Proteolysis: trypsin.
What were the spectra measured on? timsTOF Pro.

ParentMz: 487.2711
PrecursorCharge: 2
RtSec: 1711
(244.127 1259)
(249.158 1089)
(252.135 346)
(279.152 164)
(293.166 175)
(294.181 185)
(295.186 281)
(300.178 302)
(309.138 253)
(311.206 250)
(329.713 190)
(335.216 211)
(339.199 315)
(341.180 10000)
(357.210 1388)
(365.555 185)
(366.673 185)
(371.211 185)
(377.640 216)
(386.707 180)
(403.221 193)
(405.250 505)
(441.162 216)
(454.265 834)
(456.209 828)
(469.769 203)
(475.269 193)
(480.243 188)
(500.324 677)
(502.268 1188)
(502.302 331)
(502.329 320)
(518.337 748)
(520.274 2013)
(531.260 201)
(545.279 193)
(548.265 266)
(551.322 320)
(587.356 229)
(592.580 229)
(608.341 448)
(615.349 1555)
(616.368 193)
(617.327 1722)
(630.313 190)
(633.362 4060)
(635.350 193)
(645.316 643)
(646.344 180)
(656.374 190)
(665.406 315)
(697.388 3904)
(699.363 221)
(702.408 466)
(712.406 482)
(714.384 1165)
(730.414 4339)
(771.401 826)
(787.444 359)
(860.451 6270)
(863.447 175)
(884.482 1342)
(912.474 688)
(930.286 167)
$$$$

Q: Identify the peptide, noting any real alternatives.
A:
1) IYKLDPPGA 0.99

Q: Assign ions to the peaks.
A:
y3: 244.127
a2: 249.158
int. PPG: 252.135
y4: 341.180
int. KLD: 357.210
b3: 405.250
int. KLDP: 454.265
y5: 456.209
b4-H2O: 500.324
b4: 518.337
int. YKLD: 520.274
b5-H2O: 615.349
b5: 633.362
y7: 697.388
b6-H2O: 712.406
b6: 730.414
y8: 860.451
b8: 884.482